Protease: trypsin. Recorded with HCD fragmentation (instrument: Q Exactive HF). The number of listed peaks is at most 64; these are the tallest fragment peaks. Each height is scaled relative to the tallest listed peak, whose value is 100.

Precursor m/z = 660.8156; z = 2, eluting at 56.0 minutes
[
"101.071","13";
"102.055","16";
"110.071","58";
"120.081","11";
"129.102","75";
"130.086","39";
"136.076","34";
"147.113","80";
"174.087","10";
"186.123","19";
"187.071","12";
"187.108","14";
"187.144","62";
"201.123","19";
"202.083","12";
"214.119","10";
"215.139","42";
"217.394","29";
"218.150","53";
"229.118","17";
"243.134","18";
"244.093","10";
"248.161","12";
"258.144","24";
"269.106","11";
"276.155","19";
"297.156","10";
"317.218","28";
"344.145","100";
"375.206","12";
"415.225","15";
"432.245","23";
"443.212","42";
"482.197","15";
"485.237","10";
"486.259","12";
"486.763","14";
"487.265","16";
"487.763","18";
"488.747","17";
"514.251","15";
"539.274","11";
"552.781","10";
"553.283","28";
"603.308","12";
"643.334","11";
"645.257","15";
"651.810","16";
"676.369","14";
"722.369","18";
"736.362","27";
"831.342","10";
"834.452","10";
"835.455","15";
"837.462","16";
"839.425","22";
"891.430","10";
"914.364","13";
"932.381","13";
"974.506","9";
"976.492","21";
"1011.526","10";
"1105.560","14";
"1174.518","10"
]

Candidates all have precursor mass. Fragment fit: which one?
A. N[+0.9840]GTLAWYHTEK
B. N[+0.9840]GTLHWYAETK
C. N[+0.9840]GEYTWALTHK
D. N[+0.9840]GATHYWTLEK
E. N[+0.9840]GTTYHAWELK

Option D. Count of matched b and y ions: 4 for A, 4 for B, 3 for C, 14 for D and 4 for E.

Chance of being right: 0.98
Fragment annotation: imm. E = 102.055; imm. H = 110.071; y(1)-H2O = 129.102; y(1)-NH3 = 130.086; imm. Y = 136.076; y(1) = 147.113; b(3) = 244.093; y(2)-H2O = 258.144; y(2) = 276.155; b(5) = 482.197; y(7)++ = 488.747; y(8)++ = 539.274; y(10)++ = 603.308; b(6) = 645.257; precursor-H2O++ = 651.810; y(5) = 676.369; b(7) = 831.342; y(6) = 839.425; b(8)-H2O = 914.364; b(8) = 932.381; y(7) = 976.492; b(10) = 1174.518